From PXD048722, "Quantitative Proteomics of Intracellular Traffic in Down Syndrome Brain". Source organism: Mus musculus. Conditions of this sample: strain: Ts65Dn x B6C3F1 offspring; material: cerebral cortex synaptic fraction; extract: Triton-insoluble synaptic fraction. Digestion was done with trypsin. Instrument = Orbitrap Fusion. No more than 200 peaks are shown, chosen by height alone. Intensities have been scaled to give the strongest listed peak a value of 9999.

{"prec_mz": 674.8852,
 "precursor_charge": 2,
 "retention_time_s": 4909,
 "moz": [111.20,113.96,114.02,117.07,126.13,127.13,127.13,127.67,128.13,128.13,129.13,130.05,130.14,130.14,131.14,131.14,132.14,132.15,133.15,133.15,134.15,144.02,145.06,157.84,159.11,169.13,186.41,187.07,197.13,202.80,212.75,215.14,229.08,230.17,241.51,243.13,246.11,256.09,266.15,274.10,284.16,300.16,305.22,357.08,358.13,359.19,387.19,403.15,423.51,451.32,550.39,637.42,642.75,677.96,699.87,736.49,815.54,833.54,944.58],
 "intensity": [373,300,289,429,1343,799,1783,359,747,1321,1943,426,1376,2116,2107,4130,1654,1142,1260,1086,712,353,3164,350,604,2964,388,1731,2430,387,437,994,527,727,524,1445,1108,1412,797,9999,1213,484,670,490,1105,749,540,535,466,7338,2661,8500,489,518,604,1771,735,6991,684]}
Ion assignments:
117.07  a2+
126.13  reporter
127.13  reporter
127.13  reporter
128.13  reporter
128.13  reporter
129.13  reporter
130.14  reporter
130.14  reporter
131.14  reporter
131.14  reporter
132.14  reporter
132.15  reporter
133.15  reporter
133.15  reporter
134.15  reporter
145.06  b2+
169.13  internal-PV-CO
187.07  internal-GE
197.13  internal-PV
215.14  internal-EI-CO
243.13  internal-EI
246.11  a3+
256.09  b3-H2O+
266.15  internal-PVS-H2O
274.10  b3+
284.16  internal-PVS
300.16  internal-GEI
305.22  intact tag
359.19  a4+
387.19  b4+
451.32  y1+
550.39  y2+
637.42  y3+
736.49  y4+
815.54  y5-H2O+
833.54  y5+
944.58  y6-H2O+
First choice: SGEIEPVSVK[TMTpro] (0.99)
Mods: a TMTpro tag on K10
Error: -0.9 ppm
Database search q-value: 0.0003
Neutral mass: 1347.756 Da
Stretches of unproven order: S1-G2